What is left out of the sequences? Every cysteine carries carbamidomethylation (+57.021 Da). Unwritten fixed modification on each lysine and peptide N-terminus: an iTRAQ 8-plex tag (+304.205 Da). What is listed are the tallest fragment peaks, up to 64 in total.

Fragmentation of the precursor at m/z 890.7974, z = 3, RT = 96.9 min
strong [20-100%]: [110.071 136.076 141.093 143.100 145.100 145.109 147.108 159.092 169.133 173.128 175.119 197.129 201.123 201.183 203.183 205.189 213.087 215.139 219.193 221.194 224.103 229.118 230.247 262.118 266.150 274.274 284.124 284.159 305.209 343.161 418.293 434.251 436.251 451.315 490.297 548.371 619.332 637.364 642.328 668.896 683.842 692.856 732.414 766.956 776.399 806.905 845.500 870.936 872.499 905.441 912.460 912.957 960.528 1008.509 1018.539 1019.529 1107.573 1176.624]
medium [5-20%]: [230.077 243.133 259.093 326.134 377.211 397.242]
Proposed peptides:
* EENVEIHQTLDQTLLELNNL at M+1	60%
* other	40%
Observed mass: 2669.370 Da (M+1 peak)
Fragment assignments:
110.071,imm. H
229.118,y(2)-17
305.209,intact tag
343.161,y(3)-17
434.251,b(1)
642.328,b(8)(2+)
683.842,b(9)-18(2+)
692.856,b(9)(2+)
776.399,b(4)
806.905,b(11)(2+)
870.936,b(12)(2+)
905.441,b(5)
912.460,b(13)-18(2+)
912.957,b(13)-17(2+)
1018.539,b(6)

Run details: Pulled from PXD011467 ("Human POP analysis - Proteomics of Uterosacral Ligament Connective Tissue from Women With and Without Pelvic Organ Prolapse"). The biological source of the sample is Homo sapiens. Experimental condition: material: uterosacral ligament connective tissue. Cleaved with trypsin. The experiment used Q Exactive as its mass spectrometer.